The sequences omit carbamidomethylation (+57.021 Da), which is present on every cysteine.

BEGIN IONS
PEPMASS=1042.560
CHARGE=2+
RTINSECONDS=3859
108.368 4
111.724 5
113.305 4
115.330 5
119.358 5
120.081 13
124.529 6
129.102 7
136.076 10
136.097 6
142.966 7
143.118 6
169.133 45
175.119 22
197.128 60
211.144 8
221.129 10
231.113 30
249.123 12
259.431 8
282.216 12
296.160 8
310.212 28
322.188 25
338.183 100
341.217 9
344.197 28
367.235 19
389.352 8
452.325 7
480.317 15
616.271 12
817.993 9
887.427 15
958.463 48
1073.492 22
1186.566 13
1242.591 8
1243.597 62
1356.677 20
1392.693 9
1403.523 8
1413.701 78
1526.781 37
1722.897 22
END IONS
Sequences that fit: {"FTLPIIGLGVDASALYDYR": "90%"}
Elemental formula: C98H150N22O28
Calculated mass: 2083.0990 Da
Intensity explained: 39%
Bond coverage: 8 of 18
Observed mass: 2083.105 Da
Stretches of unproven order: F1-T2, P4-V10, S13-L15, Y16-D17
Fragment ions: 120.081 [Imm-F]; 136.076 [Imm-Y]; 175.119 [y1]; 221.129 [a2]; 231.113 [b2-H2O]; 249.123 [b2]; 338.183 [y2]; 341.217 [int. IGLG]; 344.197 [b3-H2O]; 616.271 [y4]; 887.427 [y7]; 958.463 [y8]; 1073.492 [y9]; 1722.897 [y16]

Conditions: The sample under study is from Prevotella intermedia ATCC 25611 = DSM 20706. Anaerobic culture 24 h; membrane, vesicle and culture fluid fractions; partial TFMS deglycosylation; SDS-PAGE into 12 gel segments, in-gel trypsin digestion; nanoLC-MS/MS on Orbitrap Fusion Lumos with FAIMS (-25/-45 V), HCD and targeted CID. Proteolytic enzyme: trypsin. Analysis was carried out on Orbitrap Fusion Lumos.